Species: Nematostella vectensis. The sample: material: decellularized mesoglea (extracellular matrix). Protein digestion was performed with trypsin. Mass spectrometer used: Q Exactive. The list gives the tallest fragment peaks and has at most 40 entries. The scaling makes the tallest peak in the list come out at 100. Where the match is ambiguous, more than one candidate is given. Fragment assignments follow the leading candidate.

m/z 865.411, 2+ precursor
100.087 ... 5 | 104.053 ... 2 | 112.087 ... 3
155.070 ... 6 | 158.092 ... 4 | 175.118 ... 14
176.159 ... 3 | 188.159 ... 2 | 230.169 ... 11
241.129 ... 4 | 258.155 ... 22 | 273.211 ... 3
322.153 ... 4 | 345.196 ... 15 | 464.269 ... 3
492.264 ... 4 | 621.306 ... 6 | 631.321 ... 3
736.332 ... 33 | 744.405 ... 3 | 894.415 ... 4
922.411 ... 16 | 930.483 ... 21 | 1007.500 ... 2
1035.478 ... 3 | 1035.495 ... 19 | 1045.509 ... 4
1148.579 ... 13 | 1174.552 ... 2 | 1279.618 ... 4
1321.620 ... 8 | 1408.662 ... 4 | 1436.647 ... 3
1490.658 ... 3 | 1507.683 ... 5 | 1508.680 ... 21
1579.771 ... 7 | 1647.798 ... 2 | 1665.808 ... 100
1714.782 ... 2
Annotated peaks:
- 104.053: imm M
- 112.087: imm R-NH3
- 158.092: y(1)-NH3
- 175.118: y(1)
- 230.169: cleaved tag
- 258.155: y(2)-CH4SO
- 322.153: y(2)
- 345.196: b(1)
- 464.269: a(2)
- 492.264: b(2)
- 621.306: b(3)
- 631.321: y(5)-CH4SO
- 736.332: b(4)
- 744.405: y(6)-CH4SO
- 894.415: a(5)
- 922.411: b(5)
- 930.483: y(7)-CH4SO
- 1007.500: a(6)
- 1035.495: b(6)
- 1045.509: y(8)-CH4SO
- 1148.579: b(7)
- 1174.552: y(9)-CH4SO
- 1279.618: b(8)
- 1321.620: y(10)-CH4SO
- 1408.662: b(9)
Candidates:
* (tmt)-DFEDWLLMEM(ox)R [very strong, 99%]
Calculated monoisotopic mass: 1728.8054 Da
Intensity explained: 57%
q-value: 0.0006
Measured neutral mass: 1728.807 Da
Stretches of unproven order: none